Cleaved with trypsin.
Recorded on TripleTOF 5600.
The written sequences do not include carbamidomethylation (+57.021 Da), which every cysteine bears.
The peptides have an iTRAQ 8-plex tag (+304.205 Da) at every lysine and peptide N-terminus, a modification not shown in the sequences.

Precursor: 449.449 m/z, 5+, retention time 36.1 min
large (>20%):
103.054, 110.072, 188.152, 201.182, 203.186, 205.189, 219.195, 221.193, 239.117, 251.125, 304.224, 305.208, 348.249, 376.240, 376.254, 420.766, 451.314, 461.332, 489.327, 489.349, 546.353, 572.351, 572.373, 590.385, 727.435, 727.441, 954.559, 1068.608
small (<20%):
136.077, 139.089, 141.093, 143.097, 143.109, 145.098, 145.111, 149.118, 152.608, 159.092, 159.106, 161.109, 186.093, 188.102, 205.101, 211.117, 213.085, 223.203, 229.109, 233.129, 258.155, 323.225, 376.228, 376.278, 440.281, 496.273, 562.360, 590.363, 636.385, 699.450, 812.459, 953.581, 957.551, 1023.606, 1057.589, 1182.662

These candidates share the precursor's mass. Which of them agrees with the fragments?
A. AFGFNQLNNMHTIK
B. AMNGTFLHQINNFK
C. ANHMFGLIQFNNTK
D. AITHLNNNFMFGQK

Candidate D.

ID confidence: high, 99%
Explained peaks:
110.072,Imm-H
348.249,a_1
376.254,b_1
420.766,b_5^2+
451.314,y_1
461.332,a_2
489.327,b_2
562.360,y_2-NH3
572.373,b_3-H2O
590.385,b_3
727.441,b_4
954.559,b_6
1068.608,b_7
1182.662,b_8